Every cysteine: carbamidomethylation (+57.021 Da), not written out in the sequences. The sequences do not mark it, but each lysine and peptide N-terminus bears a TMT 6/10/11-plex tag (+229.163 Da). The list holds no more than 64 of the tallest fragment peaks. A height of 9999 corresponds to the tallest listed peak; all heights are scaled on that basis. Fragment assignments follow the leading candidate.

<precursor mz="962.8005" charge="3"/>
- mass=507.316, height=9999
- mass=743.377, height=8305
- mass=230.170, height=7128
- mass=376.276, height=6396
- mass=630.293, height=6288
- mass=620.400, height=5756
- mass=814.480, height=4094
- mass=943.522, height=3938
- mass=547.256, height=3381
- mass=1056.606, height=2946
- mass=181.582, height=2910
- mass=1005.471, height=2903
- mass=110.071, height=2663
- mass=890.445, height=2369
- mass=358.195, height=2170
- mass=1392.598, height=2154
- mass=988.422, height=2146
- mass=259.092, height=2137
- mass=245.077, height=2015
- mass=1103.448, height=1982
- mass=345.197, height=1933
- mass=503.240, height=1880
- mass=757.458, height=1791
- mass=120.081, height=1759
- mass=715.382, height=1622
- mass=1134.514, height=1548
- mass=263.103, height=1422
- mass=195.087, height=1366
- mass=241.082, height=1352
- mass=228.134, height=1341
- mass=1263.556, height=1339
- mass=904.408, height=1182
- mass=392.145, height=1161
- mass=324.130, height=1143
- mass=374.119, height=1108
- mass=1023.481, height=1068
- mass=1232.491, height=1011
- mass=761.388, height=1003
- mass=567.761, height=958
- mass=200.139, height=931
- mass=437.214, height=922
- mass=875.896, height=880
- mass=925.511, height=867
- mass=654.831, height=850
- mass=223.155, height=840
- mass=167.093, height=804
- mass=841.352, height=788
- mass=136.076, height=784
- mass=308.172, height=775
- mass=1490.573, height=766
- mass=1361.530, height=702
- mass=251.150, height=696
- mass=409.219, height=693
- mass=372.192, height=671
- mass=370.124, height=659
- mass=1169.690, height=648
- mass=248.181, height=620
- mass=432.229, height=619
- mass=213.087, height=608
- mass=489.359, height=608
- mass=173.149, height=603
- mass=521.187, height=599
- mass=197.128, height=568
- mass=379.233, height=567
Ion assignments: 376.276 y1, 507.316 y2, 620.400 y3, 757.458 y4, 379.233 y4^2, 814.480 y5, 943.522 y6, 1056.606 y7, 1169.690 y8, 345.197 b1, 432.229 b2, 547.256 b3, 841.352 b5, 988.422 b6, 1103.448 b7, 1232.491 b8, 1361.530 b9, 1490.573 b10, 925.511 y6-H2O, 630.293 b4-H3PO4, 743.377 b5-H3PO4, 890.445 b6-H3PO4, 1005.471 b7-H3PO4, 1134.514 b8-H3PO4, 1263.556 b9-H3PO4, 1392.598 b10-H3PO4, 167.093 internal-GH-CO, 195.087 internal-GH, 200.139 internal-LN-CO, 223.155 internal-HI-CO, 228.134 internal-LN, 241.082 internal-EE-H2O, 245.077 internal-DE, 251.150 internal-HI, 259.092 internal-EE, 263.103 internal-FD, 308.172 internal-GHI, 324.130 internal-EGH, 374.119 internal-DEE, 392.145 internal-FDE, 437.214 internal-IEGH, 521.187 internal-FDEE, 110.071 imm. H, 120.081 imm. F, 230.170 intact tag
Match: DSDT[Phospho]IFDEEELNIIEGHIMK
Certainty: firm, 99%
Modifications: phosphorylation on T4
Calculated mass: 2885.3812 Da
Mass error: -0.5 ppm
Matched intensity: 84%
Bond coverage: 17 of 19
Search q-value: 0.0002
Precursor neutral mass: 2885.380 Da

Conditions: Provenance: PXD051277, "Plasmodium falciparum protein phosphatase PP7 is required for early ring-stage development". The specimen is from Plasmodium falciparum 3D7. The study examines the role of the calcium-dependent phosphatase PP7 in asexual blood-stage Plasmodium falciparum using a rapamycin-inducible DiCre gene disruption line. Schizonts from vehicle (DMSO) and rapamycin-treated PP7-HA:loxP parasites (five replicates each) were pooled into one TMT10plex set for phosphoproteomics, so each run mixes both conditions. The sample: strain: 3D7 DiCre PP7-HA:loxP; material: schizonts (saponin-lysed parasite pellet); medium: RPMI 1640 with Albumax II in human erythrocytes; extract: SMOAC phosphopeptide enrichment, basic reversed-phase fractionation; tmt channels: vehicle (DMSO) vs rapamycin-induced PP7 disruption, 5 each; fraction: fraction 4. Protease: trypsin. MS/MS on Orbitrap Eclipse, fragmentation by HCD.